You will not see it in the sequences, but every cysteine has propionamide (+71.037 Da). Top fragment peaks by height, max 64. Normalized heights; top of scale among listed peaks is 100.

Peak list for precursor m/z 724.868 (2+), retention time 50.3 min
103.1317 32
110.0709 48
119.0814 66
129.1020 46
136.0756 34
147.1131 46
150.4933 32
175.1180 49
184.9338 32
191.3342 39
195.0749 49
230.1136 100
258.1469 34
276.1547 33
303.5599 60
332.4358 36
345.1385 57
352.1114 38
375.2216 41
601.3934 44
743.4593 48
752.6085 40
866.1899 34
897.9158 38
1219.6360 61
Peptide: TQDAMEATLLVEK (very strong, 99%)
Modified residues: none
Molecular formula: C61H105N15O23S
Calculated monoisotopic mass: 1447.7228 Da
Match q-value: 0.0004
Neutral mass: 1447.721 Da
Residues the ladder does not order: T1-Q2, A4-T8
Annotated peaks:
103.1317 32 unassigned
110.0709 48 unassigned
119.0814 66 unassigned
129.1020 46 y1-H2O
136.0756 34 unassigned
147.1131 46 y1
150.4933 32 unassigned
175.1180 49 unassigned
184.9338 32 unassigned
191.3342 39 unassigned
195.0749 49 unassigned
230.1136 100 b2
258.1469 34 y2-H2O
276.1547 33 y2
303.5599 60 unassigned
332.4358 36 unassigned
345.1385 57 b3
352.1114 38 unassigned
375.2216 41 y3
601.3934 44 y5
743.4593 48 unassigned
752.6085 40 unassigned
866.1899 34 unassigned
897.9158 38 unassigned
1219.6360 61 y11

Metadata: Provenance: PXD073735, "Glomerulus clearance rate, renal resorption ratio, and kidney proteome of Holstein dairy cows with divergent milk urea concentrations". Species sampled: Bos taurus. The sample: strain: German Holstein; material: kidney cortex and medulla; medium: total mixed ration, 15% crude protein. Proteolytic enzyme: trypsin. Mass spectrometer: Q Exactive HF.